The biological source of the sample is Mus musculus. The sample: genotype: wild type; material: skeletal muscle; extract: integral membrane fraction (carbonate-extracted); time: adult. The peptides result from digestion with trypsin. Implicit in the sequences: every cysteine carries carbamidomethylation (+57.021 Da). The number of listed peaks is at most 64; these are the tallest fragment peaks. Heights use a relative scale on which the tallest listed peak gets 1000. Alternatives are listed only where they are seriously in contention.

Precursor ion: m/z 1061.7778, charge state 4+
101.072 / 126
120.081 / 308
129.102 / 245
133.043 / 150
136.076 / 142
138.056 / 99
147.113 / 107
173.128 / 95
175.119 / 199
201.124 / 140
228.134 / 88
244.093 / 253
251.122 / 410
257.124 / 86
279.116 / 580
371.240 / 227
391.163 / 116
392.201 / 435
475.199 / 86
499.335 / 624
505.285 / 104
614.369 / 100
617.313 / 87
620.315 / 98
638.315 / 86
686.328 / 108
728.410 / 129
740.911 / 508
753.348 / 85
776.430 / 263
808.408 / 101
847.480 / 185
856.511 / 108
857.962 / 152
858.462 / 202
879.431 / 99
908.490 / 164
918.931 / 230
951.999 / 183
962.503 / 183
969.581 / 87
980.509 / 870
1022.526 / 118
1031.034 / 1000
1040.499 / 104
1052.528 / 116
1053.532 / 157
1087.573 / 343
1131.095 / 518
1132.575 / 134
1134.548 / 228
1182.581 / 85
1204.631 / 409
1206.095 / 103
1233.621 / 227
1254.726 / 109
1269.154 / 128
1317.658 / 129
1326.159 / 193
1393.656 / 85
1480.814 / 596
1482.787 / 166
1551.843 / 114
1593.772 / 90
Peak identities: 120.081 immonium F; 133.043 immonium C(cam); 136.076 immonium Y; 173.128 internal SL-CO; 175.119 y(1); 201.124 internal SL; 228.134 internal LN; 244.093 internal NE; 251.122 a(2); 279.116 b(2); 371.240 y(3); 391.163 internal NEF; 392.201 b(3); 475.199 internal CSLN; 499.335 y(4); 505.285 b(4); 614.369 y(5); 617.313 b(11)++; 620.315 b(5); 728.410 y(6); 740.911 y(13)++; 776.430 y(14)++; 847.480 b(7); 856.511 y(7); 857.962 y(15)++; 858.462 y(15)++ iso1; 908.490 y(16)++; 918.931 b(16)++; 951.999 y(17)++; 962.503 b(8); 969.581 y(8); 980.509 y(18)++; 1022.526 y(19)-NH3++; 1031.034 y(19)++; 1087.573 y(20)++; 1131.095 y(21)++; 1134.548 b(10); 1204.631 y(22)++; 1233.621 b(11); 1254.726 y(11); 1269.154 y(23)++; 1317.658 y(24)-NH3++; 1326.159 y(24)++; 1393.656 b(12); 1480.814 y(13); 1551.843 y(14); 1593.772 b(14)
Best hit: MFIIDKVDGDVCSLNEFSITGSTYAPEGEVLKNDKPVR (confident)
Formula: C186H295N47O62S2 | Error: +0.1 ppm | Explained intensity: 85% | Bonds covered: 29 of 37 | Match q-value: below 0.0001 | Protein match: Sarcoplasmic/endoplasmic reticulum calcium ATPase 1 (Atp2a1, Q8R429) | Protein positions: 366-403 | Protein's organism: Mus musculus | Measured neutral mass: 4243.082 Da